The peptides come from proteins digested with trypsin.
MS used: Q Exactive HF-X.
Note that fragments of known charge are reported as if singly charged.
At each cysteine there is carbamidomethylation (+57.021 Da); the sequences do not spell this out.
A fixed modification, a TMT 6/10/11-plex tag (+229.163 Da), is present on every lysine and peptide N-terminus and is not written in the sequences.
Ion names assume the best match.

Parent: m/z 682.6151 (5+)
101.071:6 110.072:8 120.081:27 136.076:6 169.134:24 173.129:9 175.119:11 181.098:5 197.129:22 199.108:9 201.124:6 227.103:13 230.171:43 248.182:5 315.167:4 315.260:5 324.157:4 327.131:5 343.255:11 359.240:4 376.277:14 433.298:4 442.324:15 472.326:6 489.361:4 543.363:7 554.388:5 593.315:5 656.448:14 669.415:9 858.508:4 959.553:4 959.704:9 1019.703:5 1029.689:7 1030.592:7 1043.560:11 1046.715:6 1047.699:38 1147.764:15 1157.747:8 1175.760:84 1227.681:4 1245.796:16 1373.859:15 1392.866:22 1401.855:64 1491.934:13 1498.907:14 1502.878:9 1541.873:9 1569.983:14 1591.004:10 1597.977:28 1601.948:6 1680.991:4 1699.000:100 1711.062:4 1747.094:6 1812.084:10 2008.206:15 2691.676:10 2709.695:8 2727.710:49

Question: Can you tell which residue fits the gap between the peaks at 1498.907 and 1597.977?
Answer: The step is 99.070; valine (V) has residue mass 99.068 and matches it.

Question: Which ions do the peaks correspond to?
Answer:
- 175.119: y(1) +R
- 359.240: y(3) +IA
- 472.326: y(4) +I
- 543.363: y(5) +A
- 656.448: y(6) +L
- 858.508: y(8) +SD
- 959.553: y(9) +T
- 1030.592: y(10) +A
- 1502.878: y(12) +KD
- 1601.948: y(13) +V
- 1699.000: y(14) +P
- 1812.084: y(15) +I
- 2008.206: y(17) +PV
- 343.255: b(1) +I
- 442.324: b(2) +V
- 1047.699: b(5) +FTK
- 1175.760: b(6) +Q
- 1401.855: b(8) +PE
- 1498.907: b(9) +P
- 1597.977: b(10) +V
- 1711.062: b(11) +I
- 1680.991: y(14)-18
- 1029.689: b(5)-18
- 1157.747: b(6)-18
- 315.260: a(1)
- 1019.703: a(5)
- 1147.764: a(6)
- 1373.859: a(8)
- 1569.983: a(10)
- 169.134: int PV-28
- 197.129: int PV
- 199.108: int PE-28
- 227.103: int PE
- 324.157: int PEP
- 554.388: int PVK
- 669.415: int PVKD
- 101.071: imm Q
- 120.081: imm F
- 230.171: intact tag

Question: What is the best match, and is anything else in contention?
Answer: IVFTKQPEPVIPVKDATSDLAIIAR, probability 0.99

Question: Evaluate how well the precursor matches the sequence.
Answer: Compared with the calculated m/z (682.6146), the error amounts to +0.8 ppm.

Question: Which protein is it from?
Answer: Pre-mRNA-splicing factor ATP-dependent RNA helicase PRP16 (DHX38, Q92620), residues 421 to 445.

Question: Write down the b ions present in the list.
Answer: b1, b2, b5, b6, b8, b9, b10 and b11.